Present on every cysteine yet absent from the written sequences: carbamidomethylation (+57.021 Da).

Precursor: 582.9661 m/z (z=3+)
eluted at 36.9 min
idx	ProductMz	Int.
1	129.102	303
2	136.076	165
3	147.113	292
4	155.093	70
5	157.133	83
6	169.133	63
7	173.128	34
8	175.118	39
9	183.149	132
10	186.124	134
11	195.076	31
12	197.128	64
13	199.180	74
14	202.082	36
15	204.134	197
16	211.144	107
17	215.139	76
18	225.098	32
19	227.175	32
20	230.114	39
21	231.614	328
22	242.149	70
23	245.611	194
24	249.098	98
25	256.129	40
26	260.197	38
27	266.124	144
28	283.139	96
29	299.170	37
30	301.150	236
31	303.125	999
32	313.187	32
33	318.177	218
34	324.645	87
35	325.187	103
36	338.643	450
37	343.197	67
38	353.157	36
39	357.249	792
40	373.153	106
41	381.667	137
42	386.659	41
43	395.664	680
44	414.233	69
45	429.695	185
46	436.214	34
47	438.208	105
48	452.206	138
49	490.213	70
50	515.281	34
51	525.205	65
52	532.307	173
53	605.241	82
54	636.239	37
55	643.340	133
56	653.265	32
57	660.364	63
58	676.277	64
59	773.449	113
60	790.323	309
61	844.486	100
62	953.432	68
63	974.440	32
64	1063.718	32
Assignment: HQSHDANIALQTLNGK, 99%
Mods: none; Elemental formula: C73H119N25O25; Mass error: -2.5 ppm; Share of listed intensity explained: 66%; Bonds covered: 13 of 15; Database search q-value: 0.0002; Protein match: Nuclear and cytoplasmic polyadenylated RNA-binding protein PUB1 (PUB1, P32588); Species: Saccharomyces cerevisiae; Cleavage: one end was not made by the enzyme; Residues the ladder does not order: H1-Q2, T12-L13
Matched peaks: 129.102 is y1-H2O, 147.113 is y1, 186.124 is y2-H2O, 197.128 is TL-H2O internal, 204.134 is y2, 215.139 is TL internal, 225.098 is SH internal, 230.114 is QT internal, 242.149 is LQ internal, 245.611 is b4 2+, 249.098 is b2-NH3, 266.124 is b2, 299.170 is ANI internal, 301.150 is y3-NH3, 303.125 is b5 2+, 313.187 is ALQ internal, 318.177 is y3, 325.187 is LQT-H2O internal, 338.643 is b6 2+, 343.197 is LQT internal, 353.157 is b3, 386.659 is b7-H2O 2+, 395.664 is b7 2+, 414.233 is y4-NH3, 452.206 is b8 2+, 490.213 is b4, 515.281 is y5-NH3, 532.307 is y5, 605.241 is b5, 643.340 is y6-NH3, 660.364 is y6, 676.277 is b6, 773.449 is y7, 790.323 is b7, 844.486 is y8, 974.440 is b9

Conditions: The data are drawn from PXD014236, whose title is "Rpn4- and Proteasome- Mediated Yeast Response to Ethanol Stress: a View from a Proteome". The sample analysed here came from Saccharomyces cerevisiae. The sample: medium: YPD. Digestion: trypsin. Source instrument: Q Exactive HF.